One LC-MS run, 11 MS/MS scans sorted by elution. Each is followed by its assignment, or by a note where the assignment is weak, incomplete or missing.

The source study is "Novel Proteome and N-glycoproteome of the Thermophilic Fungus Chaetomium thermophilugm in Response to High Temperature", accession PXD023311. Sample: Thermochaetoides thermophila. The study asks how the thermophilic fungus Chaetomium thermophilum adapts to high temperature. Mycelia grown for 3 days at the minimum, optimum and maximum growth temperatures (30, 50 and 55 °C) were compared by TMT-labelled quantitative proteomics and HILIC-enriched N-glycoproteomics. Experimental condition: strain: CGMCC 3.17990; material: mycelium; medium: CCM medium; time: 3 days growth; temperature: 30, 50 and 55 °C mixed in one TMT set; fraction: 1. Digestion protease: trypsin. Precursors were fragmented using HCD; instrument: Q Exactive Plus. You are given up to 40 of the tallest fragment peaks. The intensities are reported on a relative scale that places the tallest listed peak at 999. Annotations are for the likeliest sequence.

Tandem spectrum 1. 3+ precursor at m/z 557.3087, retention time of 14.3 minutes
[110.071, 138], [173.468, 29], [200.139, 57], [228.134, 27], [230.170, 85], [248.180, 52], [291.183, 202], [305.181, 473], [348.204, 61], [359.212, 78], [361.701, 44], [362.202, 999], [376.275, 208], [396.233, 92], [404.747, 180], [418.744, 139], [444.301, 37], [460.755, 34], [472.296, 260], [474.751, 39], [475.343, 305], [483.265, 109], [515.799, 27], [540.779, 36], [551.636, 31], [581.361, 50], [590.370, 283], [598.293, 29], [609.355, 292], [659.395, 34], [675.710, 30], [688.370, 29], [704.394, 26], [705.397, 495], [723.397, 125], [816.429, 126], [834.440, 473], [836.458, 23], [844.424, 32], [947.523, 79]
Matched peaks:
  110.071 imm(H)
  200.139 internal-NI-CO
  228.134 internal-NI
  230.170 cleaved tag
  305.181 b(3)++
  359.212 b(1)
  362.202 b(4)++
  376.275 y(1)
  418.744 b(5)++
  444.301 a(2)
  472.296 b(2)
  474.751 b(6)-NH3++
  475.343 y(2)
  483.265 b(6)++
  540.779 b(7)++
  551.636 parent-NH3+++
  581.361 a(3)
  590.370 y(3)
  598.293 b(8)++
  609.355 b(3)
  688.370 y(4)-NH3
  705.397 y(4)
  723.397 b(4)
  816.429 y(5)-H2O
  834.440 y(5)
  947.523 y(6)
Assignment: (+229.16)-ELHNIEN(+0.98)DVK(+229.16) [99%]

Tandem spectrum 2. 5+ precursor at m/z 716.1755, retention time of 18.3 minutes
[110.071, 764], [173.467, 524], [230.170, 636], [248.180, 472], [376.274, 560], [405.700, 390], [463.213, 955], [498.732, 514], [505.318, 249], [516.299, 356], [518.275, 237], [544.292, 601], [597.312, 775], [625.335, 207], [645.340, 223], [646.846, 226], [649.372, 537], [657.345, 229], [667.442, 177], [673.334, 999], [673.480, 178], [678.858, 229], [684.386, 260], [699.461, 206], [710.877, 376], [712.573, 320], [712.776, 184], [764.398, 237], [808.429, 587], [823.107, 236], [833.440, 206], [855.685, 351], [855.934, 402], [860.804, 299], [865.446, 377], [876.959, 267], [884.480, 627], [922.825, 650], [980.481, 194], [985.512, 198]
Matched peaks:
  110.071 imm(H)
  230.170 cleaved tag
  376.274 y(1)
  405.700 b(5)++
  463.213 b(6)++
  498.732 b(7)++
  505.318 y(2)
  516.299 a(3)
  544.292 b(3)
  645.340 a(4)
  649.372 y(4)
  673.334 b(4)
  699.461 internal-LEK(+229.16)V
  712.573 parent-NH3^5
  712.776 parent-NH3^5 13C
  764.398 y(5)
  823.107 y(16)+++
  833.440 y(11)++
  860.804 y(17)+++
  865.446 y(6)
  876.959 y(12)++
  884.480 y(18)+++
  922.825 y(19)+++
Assignment: (+229.16)-ANEEHDALEK(+229.16)VESNK(+229.16)DVDTDGSEK(+229.16) as its M+1 isotope [99%]

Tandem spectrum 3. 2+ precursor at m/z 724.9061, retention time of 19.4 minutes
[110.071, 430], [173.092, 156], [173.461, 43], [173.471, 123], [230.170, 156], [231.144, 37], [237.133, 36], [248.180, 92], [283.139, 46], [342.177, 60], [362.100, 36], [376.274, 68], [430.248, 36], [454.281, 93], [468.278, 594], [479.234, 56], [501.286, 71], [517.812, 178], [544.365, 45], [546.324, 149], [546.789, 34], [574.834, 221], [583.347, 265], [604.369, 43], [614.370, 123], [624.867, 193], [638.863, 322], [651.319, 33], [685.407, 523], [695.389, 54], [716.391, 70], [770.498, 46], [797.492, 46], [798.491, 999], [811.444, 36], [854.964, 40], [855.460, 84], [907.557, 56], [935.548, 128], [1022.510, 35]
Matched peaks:
  110.071 imm(H)
  173.092 y(2)
  230.170 cleaved tag
  237.133 internal-HV
  283.139 y(3)-H2O
  342.177 internal-VGGQ
  430.248 b(2)
  468.278 b(7)++
  501.286 b(3)
  517.812 b(8)++
  546.324 b(9)++
  574.834 b(10)++
  614.370 b(4)
  638.863 b(11)++
  651.319 y(7)
  685.407 b(5)
  716.391 parent-NH3++
  770.498 a(6)
  798.491 b(6)
  907.557 a(7)
  935.548 b(7)
Assignment: (+229.16)-AEAIALHVGGQPG [99%]

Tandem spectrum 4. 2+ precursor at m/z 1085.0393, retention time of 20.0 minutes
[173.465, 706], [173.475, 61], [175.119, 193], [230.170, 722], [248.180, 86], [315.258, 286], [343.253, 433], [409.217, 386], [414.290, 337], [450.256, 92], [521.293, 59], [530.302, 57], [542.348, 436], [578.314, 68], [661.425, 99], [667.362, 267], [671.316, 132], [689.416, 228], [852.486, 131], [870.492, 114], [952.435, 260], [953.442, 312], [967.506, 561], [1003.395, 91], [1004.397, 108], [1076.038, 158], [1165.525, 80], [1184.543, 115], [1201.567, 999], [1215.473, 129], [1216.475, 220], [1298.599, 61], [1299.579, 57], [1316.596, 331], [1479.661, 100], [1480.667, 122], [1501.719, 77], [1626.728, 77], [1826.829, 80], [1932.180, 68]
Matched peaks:
  175.119 y(1)
  230.170 cleaved tag
  661.425 a(3)
  689.416 b(3)
  852.486 b(4)
  967.506 b(5)
  1076.038 parent-NH3++
  1184.543 y(11)-NH3
  1201.567 y(11)
  1298.599 y(12)-H2O
  1299.579 y(12)-NH3
  1316.596 y(12)
  1479.661 y(13)
  1480.667 y(13) 13C
  1626.728 y(14)
Assignment: (+229.16)-RRM(+15.99)YDLHGMAAFDPSR as its M+1 isotope [35%] / other [65%]

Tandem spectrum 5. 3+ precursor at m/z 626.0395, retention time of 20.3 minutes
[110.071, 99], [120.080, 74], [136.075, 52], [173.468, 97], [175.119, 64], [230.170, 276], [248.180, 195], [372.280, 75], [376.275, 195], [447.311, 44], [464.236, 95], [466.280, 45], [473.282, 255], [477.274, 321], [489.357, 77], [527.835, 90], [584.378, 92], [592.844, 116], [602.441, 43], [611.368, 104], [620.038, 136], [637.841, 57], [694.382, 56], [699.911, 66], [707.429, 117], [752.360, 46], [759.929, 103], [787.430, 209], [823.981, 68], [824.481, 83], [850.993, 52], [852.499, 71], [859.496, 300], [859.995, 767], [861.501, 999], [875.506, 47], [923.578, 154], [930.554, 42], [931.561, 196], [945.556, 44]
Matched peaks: none made
Assignment: no confident match

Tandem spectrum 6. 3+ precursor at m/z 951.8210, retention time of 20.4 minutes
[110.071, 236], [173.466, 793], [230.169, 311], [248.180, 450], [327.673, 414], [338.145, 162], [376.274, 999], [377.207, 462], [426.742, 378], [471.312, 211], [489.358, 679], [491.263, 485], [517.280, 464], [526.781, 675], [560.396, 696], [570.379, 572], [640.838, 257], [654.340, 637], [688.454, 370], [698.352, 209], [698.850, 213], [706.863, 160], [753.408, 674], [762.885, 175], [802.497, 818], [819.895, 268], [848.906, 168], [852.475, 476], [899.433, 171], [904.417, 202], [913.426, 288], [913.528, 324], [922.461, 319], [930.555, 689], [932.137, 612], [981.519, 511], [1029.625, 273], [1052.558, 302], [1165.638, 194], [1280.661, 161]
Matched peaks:
  110.071 imm(H)
  230.169 cleaved tag
  327.673 b(4)++
  376.274 y(1)
  377.207 b(5)++
  426.742 b(6)++
  489.358 y(2)
  491.263 b(7)++
  517.280 b(3)
  526.781 b(8)++
  560.396 y(3)
  640.838 b(10)++
  654.340 b(4)
  688.454 y(4)
  698.352 b(11)++
  698.850 b(11)++ 13C
  753.408 b(5)
  802.497 y(5)
  819.895 b(13)++
  852.475 b(6)
  904.417 b(15)-NH3++
  913.528 y(6)-NH3
  930.555 y(6)
  981.519 b(7)
  1029.625 y(7)
  1052.558 b(8)
  1165.638 b(9)
  1280.661 b(10)
Assignment: (+229.16)-TADHVVEALDDQN(+0.98)GEVQNQAIK(+229.16) [80%] / (+229.16)-TADHVVEALDDQ(+0.98)NGEVQNQAIK(+229.16) [15%]
Localization is not certain.

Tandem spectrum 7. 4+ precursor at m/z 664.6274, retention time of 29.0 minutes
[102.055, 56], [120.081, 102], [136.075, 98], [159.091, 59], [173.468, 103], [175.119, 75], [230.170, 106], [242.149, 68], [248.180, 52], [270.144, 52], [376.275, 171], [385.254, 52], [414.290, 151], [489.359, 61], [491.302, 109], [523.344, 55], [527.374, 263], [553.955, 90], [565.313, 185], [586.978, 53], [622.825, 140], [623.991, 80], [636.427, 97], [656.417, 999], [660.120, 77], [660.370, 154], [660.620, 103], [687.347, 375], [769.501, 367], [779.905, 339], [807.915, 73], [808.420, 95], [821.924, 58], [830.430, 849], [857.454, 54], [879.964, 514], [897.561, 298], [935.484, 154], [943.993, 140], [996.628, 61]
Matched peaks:
  102.055 imm(E)
  120.081 imm(F)
  136.075 imm(Y)
  175.119 y(1)
  230.170 cleaved tag
  242.149 internal-LQ
  414.290 b(2)
  527.374 b(3)
  553.955 y(11)+++
  586.978 y(12)+++
  656.417 b(4)
  660.120 parent-H2O++++
  660.370 parent-NH3++++
  660.620 parent-NH3++++ 13C
  769.501 b(5)
  779.905 y(10)++
  821.924 y(11)-NH3++
  830.430 y(11)++
  879.964 y(12)++
  897.561 b(6)
  935.484 y(13)-NH3++
  943.993 y(13)++
  996.628 b(7)
Assignment: (+229.16)-ALLELQVTK(+229.16)ED(+57.02)LYQSFSR [20%] / (+229.16)-ALLELQVTK(+229.16)E(+57.02)DLYQSFSR [15%] / other [65%]
Localization is not certain.

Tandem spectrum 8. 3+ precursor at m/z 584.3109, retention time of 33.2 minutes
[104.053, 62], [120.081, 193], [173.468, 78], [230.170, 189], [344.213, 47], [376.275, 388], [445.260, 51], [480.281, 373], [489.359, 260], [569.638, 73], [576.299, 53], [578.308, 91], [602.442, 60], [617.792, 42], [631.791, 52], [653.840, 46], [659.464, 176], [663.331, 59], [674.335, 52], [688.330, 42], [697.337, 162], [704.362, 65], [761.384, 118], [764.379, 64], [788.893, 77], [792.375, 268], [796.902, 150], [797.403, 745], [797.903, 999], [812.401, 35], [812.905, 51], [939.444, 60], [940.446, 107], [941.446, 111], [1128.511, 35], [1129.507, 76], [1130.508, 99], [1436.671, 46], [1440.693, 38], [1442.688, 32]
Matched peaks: none made
Assignment: none found

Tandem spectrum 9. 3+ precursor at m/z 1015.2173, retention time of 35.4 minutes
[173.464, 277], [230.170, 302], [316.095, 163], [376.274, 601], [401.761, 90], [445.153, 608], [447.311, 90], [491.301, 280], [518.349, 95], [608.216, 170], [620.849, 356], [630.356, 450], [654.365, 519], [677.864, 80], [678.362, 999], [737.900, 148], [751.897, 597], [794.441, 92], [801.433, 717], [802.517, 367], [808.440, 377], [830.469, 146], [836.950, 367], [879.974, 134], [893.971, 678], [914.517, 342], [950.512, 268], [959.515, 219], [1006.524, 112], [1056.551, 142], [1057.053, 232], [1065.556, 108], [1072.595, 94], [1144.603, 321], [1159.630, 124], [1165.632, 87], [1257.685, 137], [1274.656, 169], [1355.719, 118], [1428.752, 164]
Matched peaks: none made
Assignment: not identified

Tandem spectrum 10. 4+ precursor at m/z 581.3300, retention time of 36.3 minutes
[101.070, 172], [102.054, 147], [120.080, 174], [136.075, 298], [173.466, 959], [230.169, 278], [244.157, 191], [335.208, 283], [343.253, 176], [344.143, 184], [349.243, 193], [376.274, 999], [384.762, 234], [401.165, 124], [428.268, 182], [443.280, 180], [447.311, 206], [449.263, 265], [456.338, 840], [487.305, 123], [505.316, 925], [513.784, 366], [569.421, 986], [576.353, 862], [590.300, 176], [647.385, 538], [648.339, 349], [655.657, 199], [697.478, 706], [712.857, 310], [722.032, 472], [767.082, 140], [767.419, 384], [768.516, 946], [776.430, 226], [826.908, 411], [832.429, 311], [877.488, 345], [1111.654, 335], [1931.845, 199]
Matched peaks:
  101.070 imm(Q)
  102.054 imm(E)
  136.075 imm(Y)
  230.169 cleaved tag
  244.157 y(2)-H2O++
  343.253 b(1)
  344.143 internal-LDD
  376.274 y(1)
  401.165 internal-DDLG
  456.338 b(2)
  487.305 y(2)-H2O
  505.316 y(2)
  569.421 b(3)
  576.353 y(3)
  647.385 y(4)
  697.478 b(4)
  768.516 b(5)
  776.430 y(5)
  1111.654 b(8)
Assignment: (+229.16)-ILIQALDDLGYTEAAEK(+229.16) as its M+1 isotope [99%]

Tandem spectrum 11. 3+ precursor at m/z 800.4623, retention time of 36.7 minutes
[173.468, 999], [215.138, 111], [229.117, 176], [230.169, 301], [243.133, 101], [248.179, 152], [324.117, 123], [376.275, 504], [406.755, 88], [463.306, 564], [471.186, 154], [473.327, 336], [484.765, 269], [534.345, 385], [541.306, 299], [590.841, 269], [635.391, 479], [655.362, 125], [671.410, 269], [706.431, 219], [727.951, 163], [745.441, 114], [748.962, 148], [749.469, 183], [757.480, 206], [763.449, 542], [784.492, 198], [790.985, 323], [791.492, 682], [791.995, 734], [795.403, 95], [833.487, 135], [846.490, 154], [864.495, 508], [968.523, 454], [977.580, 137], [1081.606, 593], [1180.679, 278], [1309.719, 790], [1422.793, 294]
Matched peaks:
  215.138 internal-IT
  229.117 internal-VE
  230.169 cleaved tag
  243.133 internal-EL
  376.275 y(1)
  463.306 y(2)
  534.345 y(3)
  635.391 y(4)
  706.431 y(5)
  745.441 y(6)-H2O
  763.449 y(6)
  846.490 y(7)-H2O
  864.495 y(7)
  968.523 b(7)
  977.580 y(8)
  1081.606 b(8)
  1180.679 b(9)
  1309.719 b(10)
  1422.793 b(11)
Assignment: (+229.16)-QAVITN(-17.03)ELVEIITGATASK(+229.16) [45%] / (+229.16)-Q(-17.03)AVITNELVEIITGATASK(+229.16) [25%] / other [30%]
Localization is not certain.